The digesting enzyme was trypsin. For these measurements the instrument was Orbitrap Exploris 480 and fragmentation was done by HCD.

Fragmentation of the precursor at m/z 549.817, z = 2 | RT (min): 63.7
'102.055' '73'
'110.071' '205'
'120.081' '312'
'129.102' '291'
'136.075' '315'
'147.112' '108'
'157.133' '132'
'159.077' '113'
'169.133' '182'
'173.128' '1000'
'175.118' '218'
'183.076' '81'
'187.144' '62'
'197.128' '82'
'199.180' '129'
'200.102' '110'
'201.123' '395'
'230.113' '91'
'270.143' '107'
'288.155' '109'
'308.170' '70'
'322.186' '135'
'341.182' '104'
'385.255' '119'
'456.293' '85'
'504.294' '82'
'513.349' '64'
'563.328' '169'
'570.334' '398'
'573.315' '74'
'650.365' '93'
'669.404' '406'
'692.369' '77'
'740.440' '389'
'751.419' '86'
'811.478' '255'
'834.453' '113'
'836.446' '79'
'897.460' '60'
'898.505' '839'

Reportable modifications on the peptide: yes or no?
No, none.

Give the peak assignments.
y1 at 175.118; y3 at 385.255; y4 at 456.293; y5 at 570.334; y6 at 669.404; y7 at 740.440; y8 at 811.478; y9 at 898.505; b2 at 201.123; b3 at 288.155; b3-18 at 270.143; b4-18 at 341.182; a2 at 173.128; int SA at 159.077; int SAA at 230.113

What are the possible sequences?
1) SLSAAVNAPIR (99%)

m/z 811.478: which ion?
The annotation at m/z 811.478 is y8, which stands for the last 8 residues (AAVNAPIR), charge 1+.